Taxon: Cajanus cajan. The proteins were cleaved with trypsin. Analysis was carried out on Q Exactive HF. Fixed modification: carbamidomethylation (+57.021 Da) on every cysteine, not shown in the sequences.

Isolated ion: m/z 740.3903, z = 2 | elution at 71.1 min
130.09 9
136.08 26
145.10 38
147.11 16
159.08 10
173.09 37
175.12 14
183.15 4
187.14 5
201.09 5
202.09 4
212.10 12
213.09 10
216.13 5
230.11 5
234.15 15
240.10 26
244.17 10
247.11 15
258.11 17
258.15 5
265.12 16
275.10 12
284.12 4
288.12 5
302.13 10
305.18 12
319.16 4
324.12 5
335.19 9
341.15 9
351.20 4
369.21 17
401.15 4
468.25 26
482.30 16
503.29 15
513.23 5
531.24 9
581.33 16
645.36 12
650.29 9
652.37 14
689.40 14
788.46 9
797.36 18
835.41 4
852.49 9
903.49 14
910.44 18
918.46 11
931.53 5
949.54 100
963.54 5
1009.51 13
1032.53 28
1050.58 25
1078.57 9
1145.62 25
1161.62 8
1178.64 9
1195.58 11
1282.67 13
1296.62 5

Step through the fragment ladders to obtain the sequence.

The 2+ precursor ion, m/z 740.3903, has neutral mass 1478.766 Da.

y ladder as read from the C-terminus, with water plus a proton (19.018) as the base:
y1 147.11: +128.09 = K
y2 234.15: +87.04 = S
y3 305.18: +71.03 = A
y4 468.25: +163.07 = Y
y5 581.33: +113.08 = L/I
y6 652.37: +71.04 = A
y8 852.49: +200.12 = a gap that fits L/I + S, or T + V (order open)
y9 949.54: +97.05 = P
y10 1050.58: +101.04 = T
y11 1178.64: +128.06 = Q
From: last y ion; to: whole peptide (MH+); difference: 301.13 = an open gap

b-ion ladder, read starting at the N-terminus, from a single proton (1.007):
b2 173.09: +172.08 = a gap that fits A + T (order open)
b3 302.13: +129.04 = E
b5 531.24: +229.11 = a gap that fits Q + T (order open)

Partial sequence: <gap 172.08>EQTP<gap 200.12>ALYASK. Read L as L or I.

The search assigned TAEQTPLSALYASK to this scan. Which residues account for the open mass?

172.08: TA, 172.085 by calculation
200.12: LS, 200.116 by calculation
The whole peptide comes to 1478.762 Da, against 1478.766 measured.

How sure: 99%
Marked peaks: y1-NH3 (130.09); Imm-Y (136.08); a2 (145.10); y1 (147.11); SA internal (159.08); b2 (173.09); AE internal (201.09); QT-H2O internal (212.10); y2-H2O (216.13); QT internal (230.11); y2 (234.15); EQ-H2O internal (240.10); EQ internal (258.11); b3-H2O (284.12); b3 (302.13); y3 (305.18); PLSA internal (369.21); y4 (468.25); PLSAL internal (482.30); b5-H2O (513.23); b5 (531.24); y5 (581.33); PLSALY internal (645.36); y6 (652.37); y8 (852.49); y9-H2O (931.53); y9 (949.54); y10 (1050.58); y11-NH3 (1161.62); y11 (1178.64)
Another precursor seems to contribute: SPTGEVIFGGETMR (2+), giving y1 (175.12); y6 (650.29); y7 (797.36); y8 (910.44); y11 (1195.58); y12 (1296.62)